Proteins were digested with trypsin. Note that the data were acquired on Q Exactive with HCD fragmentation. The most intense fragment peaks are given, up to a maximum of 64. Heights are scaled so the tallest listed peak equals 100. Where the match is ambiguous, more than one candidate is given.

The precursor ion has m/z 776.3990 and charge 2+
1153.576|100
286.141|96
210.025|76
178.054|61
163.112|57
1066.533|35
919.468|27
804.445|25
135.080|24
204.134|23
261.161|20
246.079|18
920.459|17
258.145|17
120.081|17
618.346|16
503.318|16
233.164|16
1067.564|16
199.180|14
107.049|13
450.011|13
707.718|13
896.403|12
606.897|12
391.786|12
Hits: {"GDLISFDSVDSVLGK": "99%"}
Molecular formula: C68H110N16O25; Monoisotopic mass: 1550.7828 Da; Precursor mass error: +0.4 ppm; Matched intensity: 49%; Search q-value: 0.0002; Precursor neutral mass: 1550.783 Da; Residues whose order the peaks leave open: G1-L3, S8-V9, S11-L13, G14-K15
Annotated peaks: imm. F 120.081, y2 204.134, a3 258.145, b3 286.141, y5 503.318, y6 618.346, y8 804.445, y9 919.468, y10 1066.533, y11 1153.576